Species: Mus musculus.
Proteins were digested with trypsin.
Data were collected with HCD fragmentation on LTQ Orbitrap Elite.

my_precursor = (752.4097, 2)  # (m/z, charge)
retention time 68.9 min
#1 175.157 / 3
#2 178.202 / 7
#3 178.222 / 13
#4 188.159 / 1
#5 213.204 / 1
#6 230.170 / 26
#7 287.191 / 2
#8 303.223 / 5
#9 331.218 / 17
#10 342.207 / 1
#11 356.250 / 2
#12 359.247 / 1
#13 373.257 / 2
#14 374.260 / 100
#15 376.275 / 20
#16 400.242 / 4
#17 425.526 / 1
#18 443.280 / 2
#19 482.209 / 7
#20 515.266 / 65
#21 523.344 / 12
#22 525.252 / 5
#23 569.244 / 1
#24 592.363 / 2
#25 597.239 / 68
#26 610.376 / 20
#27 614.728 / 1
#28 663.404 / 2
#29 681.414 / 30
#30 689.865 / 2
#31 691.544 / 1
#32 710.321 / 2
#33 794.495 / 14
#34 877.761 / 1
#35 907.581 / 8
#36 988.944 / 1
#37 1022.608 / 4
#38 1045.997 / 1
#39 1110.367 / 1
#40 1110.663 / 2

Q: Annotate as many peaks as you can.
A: 376.275 [y1]; 523.344 [y2]; 610.376 [y3]; 681.414 [y4]; 794.495 [y5]; 907.581 [y6]; 1022.608 [y7]; 331.218 [b1]; 482.209 [b2]; 597.239 [b3]; 710.321 [b4]; 359.247 [y1-17]; 592.363 [y3-18]; 663.404 [y4-18]; 303.223 [a1]; 569.244 [a3]; 230.170 [cleaved tag]

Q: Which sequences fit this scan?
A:
1. [+229.1629]-TC[+47.9847]DLLASFK[+229.1629] - fairly high, 90%

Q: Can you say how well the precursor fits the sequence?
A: The expected m/z is 752.4101, making the error -0.5 ppm.

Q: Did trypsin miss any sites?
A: No site was missed.

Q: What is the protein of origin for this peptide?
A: Serpin B6 (Serpinb6, Q60854), residues 101 to 109 (not unique: other genes encoding it, 1).